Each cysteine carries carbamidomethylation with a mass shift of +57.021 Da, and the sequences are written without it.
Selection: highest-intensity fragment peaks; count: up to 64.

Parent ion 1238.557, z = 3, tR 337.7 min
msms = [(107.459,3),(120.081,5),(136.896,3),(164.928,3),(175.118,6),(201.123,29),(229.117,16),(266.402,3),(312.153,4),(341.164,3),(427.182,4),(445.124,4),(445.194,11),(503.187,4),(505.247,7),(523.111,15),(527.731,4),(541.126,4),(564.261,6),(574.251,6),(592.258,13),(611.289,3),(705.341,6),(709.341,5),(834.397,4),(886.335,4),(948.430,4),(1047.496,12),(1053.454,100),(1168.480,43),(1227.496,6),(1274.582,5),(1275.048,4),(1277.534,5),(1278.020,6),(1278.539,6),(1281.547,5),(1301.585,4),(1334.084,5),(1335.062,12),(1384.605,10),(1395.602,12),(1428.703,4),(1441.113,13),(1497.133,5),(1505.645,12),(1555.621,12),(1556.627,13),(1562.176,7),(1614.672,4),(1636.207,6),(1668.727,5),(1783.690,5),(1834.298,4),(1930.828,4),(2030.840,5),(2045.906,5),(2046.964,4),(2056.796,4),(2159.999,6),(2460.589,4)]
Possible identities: {"DLTDFLENVLTCHVCLDICNIDPSCGFGSWR": 0.99}
Mods: only the fixed ones
Species: Homo sapiens
Measured neutral mass: 3712.649 Da
Order taken from the database: D1-L2, T3-D4, T11-D17, P23-C25, G26-F27, G28-W30
Fragment matches:
y9	1053.454
y10	1168.480
a2	201.123
b2	229.117
b5	592.258
y13 isotope	1556.627
y12	1395.602
y13	1555.621
b9	1047.496
b4	445.194
y4	505.247
a5	564.261
b6	705.341
y1	175.118
b5-H2O	574.251
y6	709.341
y21++	1277.534
y14	1668.727
y11	1281.547
b17	2045.906
y22++	1334.084
F immonium	120.081
int DICN	503.187
b8	948.430
b7	834.397
b4-H2O	427.182
b3-H2O	312.153

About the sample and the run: The sample comes from Homo sapiens. Experimental condition: fraction: 09. The proteins underwent trypsin digestion. How were the ions fragmented? By HCD.